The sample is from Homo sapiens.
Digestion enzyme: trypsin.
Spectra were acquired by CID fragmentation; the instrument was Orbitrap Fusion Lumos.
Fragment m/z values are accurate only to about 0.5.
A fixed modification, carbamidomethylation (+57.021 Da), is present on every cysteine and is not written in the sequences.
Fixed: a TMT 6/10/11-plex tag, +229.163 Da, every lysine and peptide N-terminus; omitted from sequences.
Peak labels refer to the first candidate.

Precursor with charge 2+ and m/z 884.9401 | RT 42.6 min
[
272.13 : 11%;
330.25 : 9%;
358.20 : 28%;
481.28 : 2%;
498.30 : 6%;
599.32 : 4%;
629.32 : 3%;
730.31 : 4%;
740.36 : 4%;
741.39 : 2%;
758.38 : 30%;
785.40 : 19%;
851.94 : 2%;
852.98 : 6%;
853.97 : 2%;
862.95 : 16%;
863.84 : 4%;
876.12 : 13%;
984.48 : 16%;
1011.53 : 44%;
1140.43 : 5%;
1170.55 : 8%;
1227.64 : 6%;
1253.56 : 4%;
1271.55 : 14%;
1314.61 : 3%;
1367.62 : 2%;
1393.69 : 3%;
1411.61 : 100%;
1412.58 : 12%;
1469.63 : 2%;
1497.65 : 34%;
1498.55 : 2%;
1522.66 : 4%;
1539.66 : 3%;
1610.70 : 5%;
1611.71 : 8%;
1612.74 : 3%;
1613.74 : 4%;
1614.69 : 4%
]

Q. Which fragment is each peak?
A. y2 +PR = 272.13, y4 +PE = 498.30, y5 +T = 599.32, y6 +W = 785.40, y8 +PE = 1011.53, y9 +E = 1140.43, y10 +S = 1227.64, y11 +S = 1314.61, y12 +P = 1411.61, b1 +Q = 358.20, b4 +PSS = 629.32, b5 +E = 758.38, b7 +PE = 984.48, b8 +W = 1170.55, b9 +T = 1271.55, b11 +PE = 1497.65, y4-NH3 = 481.28, y12-H2O = 1393.69, b5-H2O = 740.36, b9-H2O = 1253.56, a1 = 330.25, a5 = 730.31, a11 = 1469.63, prec-H2O++ = 876.12, y12 13C = 1412.58, b11 13C = 1498.55

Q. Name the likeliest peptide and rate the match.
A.
#1 QPSSEPEWTPEPR 99%

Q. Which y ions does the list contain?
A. y2, y4, y5, y6, y8, y9, y10, y11 and y12.